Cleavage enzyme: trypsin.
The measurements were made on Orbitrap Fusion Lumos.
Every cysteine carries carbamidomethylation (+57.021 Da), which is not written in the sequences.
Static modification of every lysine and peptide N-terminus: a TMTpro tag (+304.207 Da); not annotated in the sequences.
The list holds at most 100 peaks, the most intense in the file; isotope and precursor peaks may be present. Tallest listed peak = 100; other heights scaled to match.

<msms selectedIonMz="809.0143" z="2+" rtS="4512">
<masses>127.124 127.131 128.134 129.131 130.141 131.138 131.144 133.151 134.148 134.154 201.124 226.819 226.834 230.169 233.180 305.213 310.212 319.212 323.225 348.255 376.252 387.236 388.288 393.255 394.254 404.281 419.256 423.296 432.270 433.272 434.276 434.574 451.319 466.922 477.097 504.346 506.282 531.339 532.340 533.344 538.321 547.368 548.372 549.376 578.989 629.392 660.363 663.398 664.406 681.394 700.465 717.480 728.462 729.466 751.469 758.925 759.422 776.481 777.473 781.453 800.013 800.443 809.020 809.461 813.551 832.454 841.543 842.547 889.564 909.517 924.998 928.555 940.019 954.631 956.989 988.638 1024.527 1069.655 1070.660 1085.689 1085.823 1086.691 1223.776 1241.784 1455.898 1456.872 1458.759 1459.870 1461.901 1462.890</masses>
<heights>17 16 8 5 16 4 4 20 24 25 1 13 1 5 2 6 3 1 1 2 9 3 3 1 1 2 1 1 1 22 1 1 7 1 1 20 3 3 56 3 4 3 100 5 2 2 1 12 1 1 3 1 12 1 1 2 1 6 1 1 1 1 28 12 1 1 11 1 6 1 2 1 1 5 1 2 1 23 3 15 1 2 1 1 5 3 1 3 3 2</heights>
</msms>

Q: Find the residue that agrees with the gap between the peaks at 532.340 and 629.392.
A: Peak-to-peak difference 97.052; matches proline (P), residue mass 97.053.

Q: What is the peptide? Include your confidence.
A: AGVPVLIDPK
Estimated confidence: 99%

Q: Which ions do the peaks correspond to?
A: 127.124 = reporter ion | 127.131 = reporter ion | 128.134 = reporter ion | 129.131 = reporter ion | 130.141 = reporter ion | 131.138 = reporter ion | 131.144 = reporter ion | 133.151 = reporter ion | 134.148 = reporter ion | 134.154 = reporter ion | 305.213 = cleaved tag | 310.212 = internal PVL | 348.255 = a1 | 376.252 = b1 | 423.296 = internal PVLI | 433.272 = b2 | 434.276 = b2 iso1 | 451.319 = y1 | 504.346 = a3 | 532.340 = b3 | 533.344 = b3 iso1 | 538.321 = internal PVLID | 548.372 = y2 | 549.376 = y2 iso1 | 629.392 = b4 | 663.398 = y3 | 664.406 = y3 iso1 | 700.465 = a5 | 728.462 = b5 | 729.466 = b5 iso1 | 776.481 = y4 | 800.013 = precursor-H2O++ | 813.551 = a6 | 841.543 = b6 | 842.547 = b6 iso1 | 889.564 = y5 | 954.631 = b7 | 988.638 = y6 | 1069.655 = b8 | 1070.660 = b8 iso1 | 1085.689 = y7 | 1086.691 = y7 iso1 | 1223.776 = y9-H2O | 1241.784 = y9

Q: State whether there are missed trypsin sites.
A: No missed cleavages.

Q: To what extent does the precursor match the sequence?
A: The computed m/z is 809.0152; the error is therefore -1.1 ppm.